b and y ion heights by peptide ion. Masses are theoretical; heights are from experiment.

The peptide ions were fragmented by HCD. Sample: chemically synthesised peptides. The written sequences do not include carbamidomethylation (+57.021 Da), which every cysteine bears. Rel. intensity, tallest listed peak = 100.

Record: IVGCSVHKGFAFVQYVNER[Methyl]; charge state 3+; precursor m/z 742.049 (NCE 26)
189.135 4 y1
213.160 23 b2
318.177 3 y2
411.709 3 y6^2+
432.220 10 y3
531.289 22 y4
543.282 5 b10^2+
578.800 6 b11^2+
652.334 34 b12^2+
694.352 46 y5
701.869 26 b13^2+
736.388 36 y12^2+
765.898 24 b14^2+
804.918 10 y13^2+
822.410 57 y6
847.430 10 b15^2+
897.968 12 y15^2+
921.479 24 y7
1006.494 100 y17^2+
1056.028 13 y18^2+
1068.547 10 y8
1303.662 5 b12

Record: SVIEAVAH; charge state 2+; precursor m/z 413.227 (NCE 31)
156.077 100 y1
187.108 44 b2
227.114 82 y2
326.182 20 y3
397.219 36 y4
526.262 42 y5
639.346 28 y6

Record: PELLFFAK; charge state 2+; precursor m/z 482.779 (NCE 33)
147.113 43 y1
218.150 39 y2
227.103 100 b2
340.187 42 b3
365.218 52 y3
453.271 14 b4
512.287 45 y4
600.339 18 b5
625.371 33 y5
738.455 81 y6
867.497 68 y7

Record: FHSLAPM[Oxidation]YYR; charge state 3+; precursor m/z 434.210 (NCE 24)
175.119 5 y1
251.126 2 y3^2+
285.135 21 b2
327.174 20 b6^2+
338.182 14 y2
372.167 8 b3
373.171 100 y5^2+
400.692 3 b7^2+
408.689 3 y6^2+
485.251 10 b4
501.246 55 y3
556.288 55 b5
648.281 18 y4
745.334 13 y5
800.376 2 b7

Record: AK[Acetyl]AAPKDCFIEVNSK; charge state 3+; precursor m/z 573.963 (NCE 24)
242.150 22 b2
313.187 7 b3
348.188 1 y3
384.224 3 b4
442.718 2 b8^2+
447.256 3 y4
516.253 2 b9^2+
576.299 8 y5
620.306 2 y10^2+
637.316 1 b11^2+
668.832 33 y11^2+
689.383 6 y6
704.350 24 y12^2+
739.869 100 y13^2+
824.922 1 y14^2+
836.451 2 y7
884.429 2 b8
996.482 1 y8
1031.498 3 b9
1111.509 2 y9

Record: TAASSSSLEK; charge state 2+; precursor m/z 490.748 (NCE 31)
147.113 25 y1
173.092 54 b2
244.129 10 b3
276.155 5 y2
389.239 2 y3
563.304 8 y5
650.336 20 y6
737.368 49 y7
808.405 100 y8
879.442 7 y9